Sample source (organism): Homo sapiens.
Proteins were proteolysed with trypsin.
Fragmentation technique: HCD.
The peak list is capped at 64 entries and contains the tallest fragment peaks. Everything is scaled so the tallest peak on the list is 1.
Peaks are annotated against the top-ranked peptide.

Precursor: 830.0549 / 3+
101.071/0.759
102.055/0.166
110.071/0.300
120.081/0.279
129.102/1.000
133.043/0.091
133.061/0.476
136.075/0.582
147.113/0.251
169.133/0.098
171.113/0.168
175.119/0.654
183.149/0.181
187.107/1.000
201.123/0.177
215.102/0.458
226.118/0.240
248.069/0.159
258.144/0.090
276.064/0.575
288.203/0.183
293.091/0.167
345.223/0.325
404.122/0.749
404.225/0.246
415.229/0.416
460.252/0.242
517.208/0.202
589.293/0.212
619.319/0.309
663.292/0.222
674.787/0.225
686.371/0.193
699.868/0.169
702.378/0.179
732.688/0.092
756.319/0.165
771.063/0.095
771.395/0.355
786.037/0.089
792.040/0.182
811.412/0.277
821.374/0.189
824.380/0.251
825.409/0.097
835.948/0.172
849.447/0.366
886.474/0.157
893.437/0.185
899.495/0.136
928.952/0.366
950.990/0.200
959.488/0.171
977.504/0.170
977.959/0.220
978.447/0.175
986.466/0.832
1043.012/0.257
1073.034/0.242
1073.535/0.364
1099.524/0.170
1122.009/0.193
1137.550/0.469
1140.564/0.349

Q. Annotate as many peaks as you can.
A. {"986.466": "y16^2", "101.071": "Q immonium", "404.122": "b3", "175.119": "y1", "136.075": "Y immonium", "276.064": "b2", "928.952": "y15^2", "849.447": "y7", "1140.564": "y9", "345.223": "y3", "110.071": "H immonium", "120.081": "F immonium", "1043.012": "y17^2", "824.380": "precursor-NH3^3", "460.252": "y4", "674.787": "b11^2", "977.959": "y16-NH3^2", "589.293": "y5", "517.208": "b4", "893.437": "y14^2", "702.378": "y6", "959.488": "y8-H2O", "977.504": "y8", "171.113": "internal-AV", "102.055": "E immonium", "756.319": "b12^2", "248.069": "a2", "133.043": "C(cam) immonium"}

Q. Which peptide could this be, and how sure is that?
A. DC(cam)QLN(deam)AHKDHQYQFLEDAVR
ID confidence: probable, 85%
Alternative assignments: another sequence or form (outside chance, 15%)

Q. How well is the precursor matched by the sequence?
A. With a calculated m/z of 830.0485, the error comes to +7.7 ppm.

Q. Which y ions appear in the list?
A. y1, y3, y4, y5, y6, y7, y8, y9, y14, y15, y16 and y17.